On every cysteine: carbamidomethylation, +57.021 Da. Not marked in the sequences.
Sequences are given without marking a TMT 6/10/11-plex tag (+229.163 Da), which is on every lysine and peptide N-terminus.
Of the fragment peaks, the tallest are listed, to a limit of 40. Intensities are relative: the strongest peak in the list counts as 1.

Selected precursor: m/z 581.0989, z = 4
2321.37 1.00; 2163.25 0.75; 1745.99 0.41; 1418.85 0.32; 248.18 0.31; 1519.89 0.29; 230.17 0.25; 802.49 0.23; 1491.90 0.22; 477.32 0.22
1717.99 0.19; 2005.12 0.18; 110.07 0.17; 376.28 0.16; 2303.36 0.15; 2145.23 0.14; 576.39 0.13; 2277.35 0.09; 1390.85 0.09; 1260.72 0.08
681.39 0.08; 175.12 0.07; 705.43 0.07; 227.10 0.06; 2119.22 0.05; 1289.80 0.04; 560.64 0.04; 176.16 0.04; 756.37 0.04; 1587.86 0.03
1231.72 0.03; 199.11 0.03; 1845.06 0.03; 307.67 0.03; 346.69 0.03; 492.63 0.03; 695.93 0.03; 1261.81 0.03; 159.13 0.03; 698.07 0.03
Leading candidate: KESKEETPEVTK
Estimated confidence: near certain
Other contenders: n/a
Mods: only the fixed ones
Molecular formula: C91[13C]16H181N19[15N]4O32
Monoisotopic mass: 2320.3661 Da
Mass error: +0.2 ppm
Backbone bonds with an ion: 7 of 11
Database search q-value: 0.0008
Protein's organism: Homo sapiens
Neutral mass: 2320.366 Da
Residues the ladder does not order: K1-E5
Fragment annotation:
ion	m/z
y1	376.28
y2	477.32
y3	576.39
y4	705.43
y5	802.49
b5	1289.80
b6	1418.85
b7	1519.89
b9	1745.99
b10	1845.06
a5	1261.81
a6	1390.85
a7	1491.90
a9	1717.99
precursor	2321.37
cleaved tag	230.17

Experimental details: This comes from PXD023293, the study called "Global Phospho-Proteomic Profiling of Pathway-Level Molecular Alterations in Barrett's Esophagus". Organism(s): Homo sapiens. Sample details: material: esophageal biopsy; multiplexed: Barrett's esophagus, paired adjacent normal and non-Barrett's control biopsies. Protease: trypsin. MS/MS acquired on Q Exactive HF-X. The peak lists were processed by MaxQuant, which moves fragments of known charge to their 1+ m/z.